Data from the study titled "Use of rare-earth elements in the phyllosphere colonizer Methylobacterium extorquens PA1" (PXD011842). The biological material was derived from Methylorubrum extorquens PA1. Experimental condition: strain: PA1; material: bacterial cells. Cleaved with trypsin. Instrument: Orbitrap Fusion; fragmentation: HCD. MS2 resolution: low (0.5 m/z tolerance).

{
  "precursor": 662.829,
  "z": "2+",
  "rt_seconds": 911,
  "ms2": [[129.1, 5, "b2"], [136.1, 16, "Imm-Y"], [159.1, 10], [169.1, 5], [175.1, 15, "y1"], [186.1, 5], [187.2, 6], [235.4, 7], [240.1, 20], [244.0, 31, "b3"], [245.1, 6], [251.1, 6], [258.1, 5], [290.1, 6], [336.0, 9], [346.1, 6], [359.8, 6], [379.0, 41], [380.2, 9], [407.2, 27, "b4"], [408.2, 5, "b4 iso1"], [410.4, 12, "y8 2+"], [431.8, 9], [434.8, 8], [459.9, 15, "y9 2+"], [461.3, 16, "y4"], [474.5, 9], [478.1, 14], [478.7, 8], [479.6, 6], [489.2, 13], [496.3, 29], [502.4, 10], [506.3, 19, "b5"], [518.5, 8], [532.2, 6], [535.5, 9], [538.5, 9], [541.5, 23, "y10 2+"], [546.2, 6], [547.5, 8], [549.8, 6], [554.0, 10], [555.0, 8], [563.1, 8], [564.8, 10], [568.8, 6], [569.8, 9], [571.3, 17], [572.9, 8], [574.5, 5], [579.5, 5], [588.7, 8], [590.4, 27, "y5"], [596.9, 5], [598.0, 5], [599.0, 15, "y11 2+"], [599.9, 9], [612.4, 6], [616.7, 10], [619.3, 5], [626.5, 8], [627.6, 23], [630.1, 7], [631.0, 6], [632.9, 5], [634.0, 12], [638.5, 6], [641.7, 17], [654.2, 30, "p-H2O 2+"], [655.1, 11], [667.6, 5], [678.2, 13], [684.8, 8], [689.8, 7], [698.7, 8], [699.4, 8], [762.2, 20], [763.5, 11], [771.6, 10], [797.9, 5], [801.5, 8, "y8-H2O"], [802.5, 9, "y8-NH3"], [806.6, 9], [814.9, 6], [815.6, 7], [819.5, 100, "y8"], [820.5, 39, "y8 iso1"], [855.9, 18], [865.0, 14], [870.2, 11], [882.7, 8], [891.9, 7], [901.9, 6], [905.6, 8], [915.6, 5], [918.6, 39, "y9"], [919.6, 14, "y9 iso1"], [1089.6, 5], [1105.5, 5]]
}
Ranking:
1. AGDYVGTAETGKR (prob. 99%)
Modifications: none; Monoisotopic mass: 1323.6419 Da; Intensity explained: 39%; Bond coverage: 7 of 12; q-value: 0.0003; Measured neutral mass: 1323.643 Da; Residues the ladder does not order: A1-G2, G6-A8, T10-K12